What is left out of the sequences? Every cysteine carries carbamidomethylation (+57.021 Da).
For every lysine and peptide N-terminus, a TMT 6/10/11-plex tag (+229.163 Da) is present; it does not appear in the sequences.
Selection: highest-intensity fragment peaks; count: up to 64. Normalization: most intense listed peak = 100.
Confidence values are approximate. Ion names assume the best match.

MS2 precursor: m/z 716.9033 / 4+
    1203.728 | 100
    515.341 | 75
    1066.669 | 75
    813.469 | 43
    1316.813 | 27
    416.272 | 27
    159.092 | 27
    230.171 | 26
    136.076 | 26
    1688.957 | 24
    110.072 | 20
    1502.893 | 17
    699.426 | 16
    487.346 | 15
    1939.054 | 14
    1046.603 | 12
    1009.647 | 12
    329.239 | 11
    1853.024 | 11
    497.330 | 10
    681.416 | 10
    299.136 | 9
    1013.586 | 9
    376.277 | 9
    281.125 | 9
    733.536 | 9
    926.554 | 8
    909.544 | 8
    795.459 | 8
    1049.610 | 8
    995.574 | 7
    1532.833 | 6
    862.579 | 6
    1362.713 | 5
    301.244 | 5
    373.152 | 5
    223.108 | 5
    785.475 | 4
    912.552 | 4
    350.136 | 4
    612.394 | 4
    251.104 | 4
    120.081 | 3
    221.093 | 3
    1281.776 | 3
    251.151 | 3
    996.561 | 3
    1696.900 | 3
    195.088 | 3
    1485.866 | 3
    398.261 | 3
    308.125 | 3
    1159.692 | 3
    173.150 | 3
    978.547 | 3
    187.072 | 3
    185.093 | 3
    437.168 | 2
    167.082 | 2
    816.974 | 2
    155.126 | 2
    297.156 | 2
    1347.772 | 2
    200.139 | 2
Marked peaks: 376.277 y1, 733.536 y2, 862.579 y3, 1009.647 y4, 1066.669 y5, 1203.728 y6, 1316.813 y7, 1502.893 y8, 1688.957 y10, 1939.054 y12, 329.239 b1, 416.272 b2, 515.341 b3, 612.394 b4, 699.426 b5, 813.469 b6, 926.554 b7, 1013.586 b8, 1362.713 b11, 1485.866 y8-NH3, 398.261 b2-H2O, 497.330 b3-H2O, 681.416 b5-H2O, 795.459 b6-H2O, 995.574 b8-H2O, 996.561 b8-NH3, 301.244 a1, 487.346 a3, 785.475 a6, 167.082 internal-PS-H2O, 185.093 internal-PS, 187.072 internal-GE, 195.088 internal-HG, 221.093 internal-YG, 223.108 internal-SY-CO, 251.104 internal-SY, 251.151 internal-LH, 281.125 internal-PSN-H2O, 299.136 internal-PSN, 308.125 internal-SYG, 350.136 internal-YGE, 373.152 internal-GEW, 437.168 internal-SYGE, 110.072 immonium H, 120.081 immonium F, 136.076 immonium Y, 159.092 immonium W, 230.171 cleaved tag
Proposed peptide: VSVPSNLSYGEWLHGFEKK - 99%
Molecular formula: C125[13C]12H209N28[15N]3O35 | Calculated monoisotopic mass: 2863.5841 Da | Mass error: -0.0 ppm | Bond coverage: 17 of 18 | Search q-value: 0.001 | Observed mass: 2863.584 Da | Stretches of unproven order: G10-E11

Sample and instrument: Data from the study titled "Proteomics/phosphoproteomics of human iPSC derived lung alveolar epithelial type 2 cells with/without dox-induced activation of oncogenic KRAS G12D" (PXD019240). The material is from Homo sapiens. Proteolysis was carried out with trypsin. Instrument of acquisition: Q Exactive HF-X. Fragments with a clear isotope pattern were recalculated as singly charged ions.